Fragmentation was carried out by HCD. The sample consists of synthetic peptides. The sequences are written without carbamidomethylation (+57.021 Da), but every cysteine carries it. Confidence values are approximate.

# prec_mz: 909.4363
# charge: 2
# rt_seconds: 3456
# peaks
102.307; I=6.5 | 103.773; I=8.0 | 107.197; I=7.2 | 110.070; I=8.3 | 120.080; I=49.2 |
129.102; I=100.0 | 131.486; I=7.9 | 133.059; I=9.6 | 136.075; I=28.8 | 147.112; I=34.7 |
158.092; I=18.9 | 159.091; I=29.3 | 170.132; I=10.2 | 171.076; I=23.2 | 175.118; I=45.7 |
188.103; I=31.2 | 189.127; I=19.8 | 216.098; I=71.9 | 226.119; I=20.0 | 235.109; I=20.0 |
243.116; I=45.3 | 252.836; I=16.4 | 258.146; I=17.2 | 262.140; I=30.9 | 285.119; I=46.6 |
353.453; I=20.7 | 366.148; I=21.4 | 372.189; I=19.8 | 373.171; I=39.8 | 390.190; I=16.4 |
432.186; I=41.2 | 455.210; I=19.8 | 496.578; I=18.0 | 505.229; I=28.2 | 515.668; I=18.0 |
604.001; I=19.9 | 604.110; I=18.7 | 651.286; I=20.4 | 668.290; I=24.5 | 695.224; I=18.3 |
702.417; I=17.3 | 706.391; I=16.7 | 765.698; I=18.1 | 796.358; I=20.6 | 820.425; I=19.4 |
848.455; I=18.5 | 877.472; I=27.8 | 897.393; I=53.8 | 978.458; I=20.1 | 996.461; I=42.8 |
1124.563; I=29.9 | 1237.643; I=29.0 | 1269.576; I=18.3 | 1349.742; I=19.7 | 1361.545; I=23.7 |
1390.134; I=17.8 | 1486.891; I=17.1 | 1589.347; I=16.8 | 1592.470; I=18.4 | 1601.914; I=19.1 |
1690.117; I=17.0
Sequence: NTSFMLKVTQYDQDK, 0.99
Modified residues: none
Calculated mass: 1816.8665 Da
Intensity explained: 51%
Backbone bonds with an ion: 10 of 14
Order not shown by the fragments: N1-T2, S3-M5, D12-Q13
Fragment assignments: imm. F at 120.080 | y1-H2O at 129.102 | imm. Y at 136.075 | y1 at 147.112 | a2 at 188.103 | b2 at 216.098 | SF internal at 235.109 | y2 at 262.140 | b3-H2O at 285.119 | SFM internal at 366.148 | y3-H2O at 372.189 | y3-NH3 at 373.171 | b4-H2O at 432.186 | y4 at 505.229 | y5 at 668.290 | y6 at 796.358 | y7 at 897.393 | y8-H2O at 978.458 | y8 at 996.461 | y9 at 1124.563 | y10 at 1237.643